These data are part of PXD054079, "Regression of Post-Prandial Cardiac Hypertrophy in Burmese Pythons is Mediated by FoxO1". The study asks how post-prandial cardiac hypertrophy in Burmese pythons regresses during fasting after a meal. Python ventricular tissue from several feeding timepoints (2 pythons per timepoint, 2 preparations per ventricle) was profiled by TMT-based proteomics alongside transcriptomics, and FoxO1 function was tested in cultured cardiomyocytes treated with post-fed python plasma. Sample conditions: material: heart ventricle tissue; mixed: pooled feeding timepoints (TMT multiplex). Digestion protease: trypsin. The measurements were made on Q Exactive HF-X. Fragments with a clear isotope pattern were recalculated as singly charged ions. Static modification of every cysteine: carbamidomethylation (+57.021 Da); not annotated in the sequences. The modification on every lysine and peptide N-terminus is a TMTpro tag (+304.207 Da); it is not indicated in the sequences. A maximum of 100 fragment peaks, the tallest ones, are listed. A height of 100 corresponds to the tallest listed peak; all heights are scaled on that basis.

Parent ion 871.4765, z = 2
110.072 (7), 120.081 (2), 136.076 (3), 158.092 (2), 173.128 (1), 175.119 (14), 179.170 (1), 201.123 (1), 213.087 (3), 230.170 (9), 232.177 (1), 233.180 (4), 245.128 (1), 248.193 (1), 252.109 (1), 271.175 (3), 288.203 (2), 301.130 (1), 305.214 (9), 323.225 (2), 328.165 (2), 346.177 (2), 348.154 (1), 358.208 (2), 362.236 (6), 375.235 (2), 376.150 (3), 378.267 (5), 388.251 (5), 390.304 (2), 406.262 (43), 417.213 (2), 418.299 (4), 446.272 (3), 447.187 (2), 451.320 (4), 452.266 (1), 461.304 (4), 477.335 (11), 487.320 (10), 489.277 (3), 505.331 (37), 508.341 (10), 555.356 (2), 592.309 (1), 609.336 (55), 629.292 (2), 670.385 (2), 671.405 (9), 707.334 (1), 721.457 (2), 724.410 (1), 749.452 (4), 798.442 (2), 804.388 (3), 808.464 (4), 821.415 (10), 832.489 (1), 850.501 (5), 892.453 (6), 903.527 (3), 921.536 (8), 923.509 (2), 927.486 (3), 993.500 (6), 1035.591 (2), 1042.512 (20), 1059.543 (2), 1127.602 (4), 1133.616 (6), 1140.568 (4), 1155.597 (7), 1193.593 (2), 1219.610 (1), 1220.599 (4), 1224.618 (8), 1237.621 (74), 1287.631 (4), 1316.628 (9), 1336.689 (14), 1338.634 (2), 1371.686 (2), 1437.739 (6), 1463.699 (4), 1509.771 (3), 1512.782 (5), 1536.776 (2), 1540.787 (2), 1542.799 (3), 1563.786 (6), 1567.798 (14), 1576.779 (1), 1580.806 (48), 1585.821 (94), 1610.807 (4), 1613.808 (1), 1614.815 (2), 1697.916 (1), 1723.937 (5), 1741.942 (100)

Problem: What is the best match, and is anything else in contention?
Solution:
  TVPFTAPDYASLR (prob. 0.99)

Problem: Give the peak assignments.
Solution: immonium F = 120.081, immonium Y = 136.076, y(1)-NH3 = 158.092, SL-CO internal = 173.128, y(1) = 175.119, SL internal = 201.123, PD internal = 213.087, PF internal = 245.128, y(2)-NH3 = 271.175, y(2) = 288.203, tag ion = 305.214, PFT-H2O internal = 328.165, PFT internal = 346.177, y(3)-NH3 = 358.208, y(3) = 375.235, PDY internal = 376.150, a(1) = 378.267, b(1) = 406.262, PFTA internal = 417.213, y(4) = 446.272, APDY internal = 447.187, a(2) = 477.335, b(2)-H2O = 487.320, b(2) = 505.331, y(5)-NH3 = 592.309, y(5) = 609.336, PFTAPD internal = 629.292, y(6)-NH3 = 707.334, a(4) = 721.457, b(4) = 749.452, y(7)-NH3 = 804.388, y(7) = 821.415, b(5)-H2O = 832.489, b(5) = 850.501, y(8) = 892.453, b(6)-H2O = 903.527, b(6) = 921.536, y(9) = 993.500, b(8) = 1133.616, y(10) = 1140.568, y(11)-H2O = 1219.610, y(11)-NH3 = 1220.599, y(11) = 1237.621, y(12) = 1336.689, precursor = 1741.942

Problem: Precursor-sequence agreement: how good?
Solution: Referenced to the computed m/z of 871.4758, the error is +0.8 ppm.